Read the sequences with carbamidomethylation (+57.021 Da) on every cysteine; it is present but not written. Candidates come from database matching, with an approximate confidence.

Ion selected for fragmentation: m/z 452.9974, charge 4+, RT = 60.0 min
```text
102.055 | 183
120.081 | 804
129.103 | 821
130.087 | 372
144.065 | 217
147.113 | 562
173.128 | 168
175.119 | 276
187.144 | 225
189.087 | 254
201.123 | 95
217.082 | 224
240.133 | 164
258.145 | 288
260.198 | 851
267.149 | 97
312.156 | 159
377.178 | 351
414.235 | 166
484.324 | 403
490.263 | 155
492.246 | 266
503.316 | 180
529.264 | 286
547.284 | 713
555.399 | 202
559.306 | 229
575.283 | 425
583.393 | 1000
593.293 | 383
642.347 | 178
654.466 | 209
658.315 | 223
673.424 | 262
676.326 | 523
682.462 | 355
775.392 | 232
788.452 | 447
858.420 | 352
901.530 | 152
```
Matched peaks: 147.113 = y1 +K | 260.198 = y2 +I | 503.316 = y4 +KD | 673.424 = y6 +GI | 788.452 = y7 +D | 901.530 = y8 +L | 559.306 = y10 2+ +DT | 258.145 = b2 +KE | 492.246 = b4 +SF | 593.293 = b5 +T | 775.392 = b14 2+ | 129.103 = y1-H2O | 130.087 = y1-NH3 | 240.133 = b2-H2O | 575.283 = b5-H2O | 173.128 = int(TV-CO) | 189.087 = int(ES-CO) | 201.123 = int(TV) | 217.082 = int(ES) | 414.235 = int(DGIK) | 102.055 = imm E | 120.081 = imm F
Match: KESFTVDTLDGIKDIK
Reliability: 99%
PTMs: none
Calculated monoisotopic mass: 1807.9567 Da
Error: +2.1 ppm
Intensity explained: 56%
Bonds covered: 10 of 15
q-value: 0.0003
Source protein: Diaminopimelate epimerase (dapF, Q182T1)
Residues: 92-107
Taxon: Clostridioides difficile
Neutral mass: 1807.960 Da
Order not shown by the fragments: K1-E2, S3-F4, D7-T8, G11-I12, K13-D14

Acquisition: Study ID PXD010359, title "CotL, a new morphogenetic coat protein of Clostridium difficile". The sample originates from Clostridioides difficile 630. Experimental condition: strain: 630; material: spores; extract: total spore proteins, urea 8 M. The proteins underwent trypsin digestion. Mass spectrometer: Q Exactive HF. Fragmentation method: HCD.